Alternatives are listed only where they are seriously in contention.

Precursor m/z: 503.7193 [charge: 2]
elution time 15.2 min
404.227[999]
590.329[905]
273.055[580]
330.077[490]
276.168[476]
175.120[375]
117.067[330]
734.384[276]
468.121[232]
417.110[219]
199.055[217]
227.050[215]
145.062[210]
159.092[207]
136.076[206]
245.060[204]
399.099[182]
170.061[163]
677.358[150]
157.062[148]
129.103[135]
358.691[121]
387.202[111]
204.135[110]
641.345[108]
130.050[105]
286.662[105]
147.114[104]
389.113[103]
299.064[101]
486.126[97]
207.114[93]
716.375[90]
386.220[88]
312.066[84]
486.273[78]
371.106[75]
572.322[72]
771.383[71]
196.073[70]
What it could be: {"C[Pyro-carbamidomethyl]EGSSVQTR": "75%", "something unlisted": "25%"}
Precursor neutral mass: 1005.424 Da
Labelled peaks: 117.067 internal GS-CO | 145.062 internal GS | 175.120 y1 | 245.060 a2 | 273.055 b2 | 276.168 y2 | 286.662 y5-H2O(2+) | 312.066 b3-H2O | 330.077 b3 | 358.691 y7-H2O(2+) | 386.220 y3-H2O | 387.202 y3-NH3 | 389.113 a4 | 399.099 b4-H2O | 404.227 y3 | 417.110 b4 | 486.273 y4-NH3 | 572.322 y5-H2O | 590.329 y5 | 677.358 y6 | 716.375 y7-H2O | 734.384 y7

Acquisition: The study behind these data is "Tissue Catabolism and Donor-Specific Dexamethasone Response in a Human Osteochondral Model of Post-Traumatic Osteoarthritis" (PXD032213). Species sampled: Homo sapiens. Recorded for this sample: material: explant culture medium; clinical group: normal (Collins grade 0-1); treatment: no treatment; time: pooled medium days 3-21; medium: low-glucose phenol red-free DMEM. The peptides come from proteins digested with trypsin. Peptides were fragmented with HCD and the spectra were recorded on Q Exactive HF-X.